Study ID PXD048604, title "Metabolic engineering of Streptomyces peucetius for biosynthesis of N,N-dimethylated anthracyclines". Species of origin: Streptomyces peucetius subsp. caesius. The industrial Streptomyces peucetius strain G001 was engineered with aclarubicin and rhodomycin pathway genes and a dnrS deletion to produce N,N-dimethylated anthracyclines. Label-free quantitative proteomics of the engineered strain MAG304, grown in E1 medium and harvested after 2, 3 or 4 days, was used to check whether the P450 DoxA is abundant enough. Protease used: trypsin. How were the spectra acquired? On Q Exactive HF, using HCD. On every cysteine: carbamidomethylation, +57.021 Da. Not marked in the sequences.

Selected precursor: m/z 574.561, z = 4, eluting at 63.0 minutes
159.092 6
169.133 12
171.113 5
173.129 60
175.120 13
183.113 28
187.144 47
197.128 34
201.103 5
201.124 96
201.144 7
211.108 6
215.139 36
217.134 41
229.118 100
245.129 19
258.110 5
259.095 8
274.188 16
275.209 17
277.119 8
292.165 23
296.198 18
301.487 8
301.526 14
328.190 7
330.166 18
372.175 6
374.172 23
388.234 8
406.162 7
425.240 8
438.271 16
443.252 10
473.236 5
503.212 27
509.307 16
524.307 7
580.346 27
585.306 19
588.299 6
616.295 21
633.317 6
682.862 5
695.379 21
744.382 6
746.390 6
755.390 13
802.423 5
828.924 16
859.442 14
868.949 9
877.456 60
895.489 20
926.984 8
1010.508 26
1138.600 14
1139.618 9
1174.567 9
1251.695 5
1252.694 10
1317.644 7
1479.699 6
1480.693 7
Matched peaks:
y2	275.21
y3	438.27
y4	509.31
y5	580.35
y6	695.38
y8	895.49
y9	1010.51
y10	1138.60
y11	1251.70
y13++	755.39
y14++	828.92
y15++	877.46
y15+++	585.31
y16++	926.98
b2	215.14
b4	443.25
b13++	744.38
y13-H2O++	746.39
y15-NH3++	868.95
b2-H2O	197.13
b3-H2O	296.20
b4-H2O	425.24
b5-H2O	524.31
b10-H2O	1139.62
a2	187.14
internal TV-CO	173.13
internal TV-H2O	183.11
internal TV	201.12
internal VE-H2O	211.11
internal PF-CO	217.13
internal VE	229.12
internal PF	245.13
internal DAA	258.11
internal EE	259.10
internal FE	277.12
internal YK	292.17
internal TVE	330.17
internal EEL	372.18
internal PFE	374.17
internal FEE	406.16
internal EVPF	473.24
internal PFEE	503.21
internal PFEEL	616.30
Possible sequences:
1. LTVEVPFEELKDSLDAAYKK, confident
PTMs: none; Molecular formula: C105H167N23O34; Calculated mass: 2294.2046 Da; Intensity explained: 85%; Backbone bonds with an ion: 15 of 19; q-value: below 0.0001; Source protein: Trigger factor (tig, A0ABY6I559); Position in protein: 15-34; Taxon: Streptomyces peucetius; Precursor neutral mass: 2294.215 Da; Residues the ladder does not order: L1-T2, V3-E4